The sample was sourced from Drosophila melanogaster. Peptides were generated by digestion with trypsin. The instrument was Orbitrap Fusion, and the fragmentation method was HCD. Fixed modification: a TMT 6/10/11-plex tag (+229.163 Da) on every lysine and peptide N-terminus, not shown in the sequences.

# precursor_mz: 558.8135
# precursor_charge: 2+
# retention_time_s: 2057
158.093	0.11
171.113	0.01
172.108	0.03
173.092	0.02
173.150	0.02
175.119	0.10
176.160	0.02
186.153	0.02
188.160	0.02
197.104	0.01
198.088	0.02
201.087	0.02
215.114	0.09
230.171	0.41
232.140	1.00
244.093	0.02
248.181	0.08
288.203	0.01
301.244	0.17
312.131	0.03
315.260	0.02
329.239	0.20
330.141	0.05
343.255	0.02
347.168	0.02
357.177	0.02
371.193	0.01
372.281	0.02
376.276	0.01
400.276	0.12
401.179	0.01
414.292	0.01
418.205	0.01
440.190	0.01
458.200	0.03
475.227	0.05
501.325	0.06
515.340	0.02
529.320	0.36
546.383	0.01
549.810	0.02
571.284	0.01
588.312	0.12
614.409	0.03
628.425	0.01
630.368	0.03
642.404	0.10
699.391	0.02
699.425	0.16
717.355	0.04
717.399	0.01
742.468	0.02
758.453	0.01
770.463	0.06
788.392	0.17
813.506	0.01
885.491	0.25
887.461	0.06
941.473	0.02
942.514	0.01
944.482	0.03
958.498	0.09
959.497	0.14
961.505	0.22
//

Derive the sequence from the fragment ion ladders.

The neutral mass is 1115.612 Da for the 2+ precursor at m/z 558.8135.

y series, read from the C-terminus, beginning at water plus a proton (19.018):
y1 175.119: +156.101 = R
y2 232.140: +57.021 = G
y3 347.168: +115.028 = D
y4 418.205: +71.037 = A
y5 475.227: +57.022 = G
y6 588.312: +113.085 = L/I
y7 717.355: +129.043 = E
y8 788.392: +71.037 = A
Remaining mass between the last y ion and MH+: 328.23 = V with the terminal +229.16

b-ion ladder, read starting at the N-terminus, from a single proton (1.007):
b1 329.239: +328.232 = V with the terminal +229.16
b2 400.276: +71.037 = A
b3 529.320: +129.044 = E
b4 642.404: +113.084 = L/I
b5 699.425: +57.021 = G
b6 770.463: +71.038 = A
b7 885.491: +115.028 = D
b8 942.514: +57.023 = G
Whole peptide (MH+, less water) minus the last b ion: 156.10 = R

The peptide that matches is VAEIGADGR, with a calculated mass of 1115.614 Da. Note that the steps do not separate L from I.

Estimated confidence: 0.99
Peaks accounted for: 158.093: y1-17; 171.113: int(IG); 173.092: int(AE-28); 175.119: y1; 201.087: int(AE); 215.114: y2-17; 230.171: tag ion; 232.140: y2; 244.093: int(GAD); 301.244: a1; 329.239: b1; 330.141: y3-17; 347.168: y3; 357.177: int(IGAD); 371.193: int(AEIG); 372.281: a2; 400.276: b2; 401.179: y4-17; 418.205: y4; 458.200: y5-17; 475.227: y5; 501.325: a3; 529.320: b3; 549.810: prec-18(2+); 571.284: y6-17; 588.312: y6; 614.409: a4; 642.404: b4; 699.425: b5; 717.355: y7; 742.468: a6; 770.463: b6; 788.392: y8; 885.491: b7; 942.514: b8